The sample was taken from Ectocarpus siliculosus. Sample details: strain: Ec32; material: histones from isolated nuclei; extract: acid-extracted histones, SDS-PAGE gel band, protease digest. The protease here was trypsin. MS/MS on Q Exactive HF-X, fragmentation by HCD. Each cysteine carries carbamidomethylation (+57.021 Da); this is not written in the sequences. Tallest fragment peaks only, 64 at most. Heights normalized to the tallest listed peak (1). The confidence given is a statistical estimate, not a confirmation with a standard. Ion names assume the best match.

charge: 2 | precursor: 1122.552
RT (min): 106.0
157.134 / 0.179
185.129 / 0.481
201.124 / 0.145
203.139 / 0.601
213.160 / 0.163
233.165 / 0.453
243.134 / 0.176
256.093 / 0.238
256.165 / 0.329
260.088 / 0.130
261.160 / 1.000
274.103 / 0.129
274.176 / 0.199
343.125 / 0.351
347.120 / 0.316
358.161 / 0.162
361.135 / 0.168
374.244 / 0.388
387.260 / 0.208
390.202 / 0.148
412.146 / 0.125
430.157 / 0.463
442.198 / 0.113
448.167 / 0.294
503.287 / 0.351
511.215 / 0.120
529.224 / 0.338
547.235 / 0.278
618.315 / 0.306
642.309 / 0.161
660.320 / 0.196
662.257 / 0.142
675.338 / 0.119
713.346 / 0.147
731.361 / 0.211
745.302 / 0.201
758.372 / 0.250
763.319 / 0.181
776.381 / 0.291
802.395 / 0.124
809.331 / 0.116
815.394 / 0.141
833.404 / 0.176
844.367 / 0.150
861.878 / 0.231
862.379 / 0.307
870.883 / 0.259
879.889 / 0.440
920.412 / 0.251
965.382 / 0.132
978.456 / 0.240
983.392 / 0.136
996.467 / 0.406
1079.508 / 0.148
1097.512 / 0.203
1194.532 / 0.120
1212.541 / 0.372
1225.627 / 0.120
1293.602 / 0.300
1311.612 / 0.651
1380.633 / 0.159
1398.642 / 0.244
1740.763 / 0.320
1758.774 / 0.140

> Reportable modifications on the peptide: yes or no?
None to report.

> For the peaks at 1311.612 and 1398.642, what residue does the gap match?
The gap comes to 87.030. The residue that fits is serine (S), residue mass 87.032.

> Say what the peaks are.
203.14 y2+, 274.18 y3+, 387.26 y4+, 261.16 b2+, 374.24 b3+, 503.29 b4+, 618.32 b5+, 675.34 b6+, 776.38 b7+, 833.40 b8+, 996.47 b9+, 1097.51 b10+, 1212.54 b11+, 1311.61 b12+, 1398.64 b13+, 1758.77 b17+, 185.13 y2-H2O+, 256.17 y3-H2O+, 758.37 b7-H2O+, 815.39 b8-H2O+, 978.46 b9-H2O+, 1079.51 b10-H2O+, 1194.53 b11-H2O+, 1293.60 b12-H2O+, 1380.63 b13-H2O+, 1740.76 b17-H2O+, 233.17 a2+, 201.12 internal-TV, 213.16 internal-VL, 243.13 internal-LE, 256.09 internal-DGT-H2O, 260.09 internal-SGD, 274.10 internal-DGT, 347.12 internal-SSGD, 358.16 internal-LED, 361.14 internal-SGDT, 390.20 internal-FLE

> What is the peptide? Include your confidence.
LFLEDGTGYTDVSSGDTVLAAL
Certainty: 99%
Close rivals: none found

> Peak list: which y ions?
y2, y3 and y4.

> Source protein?
Peroxyredoxin (PRX5, D8LG20), residues 184 to 205.

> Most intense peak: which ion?
m/z 261.160 is due to b2+, that is, the first 2 residues (LF), charge 1+.

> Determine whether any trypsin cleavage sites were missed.
Zero.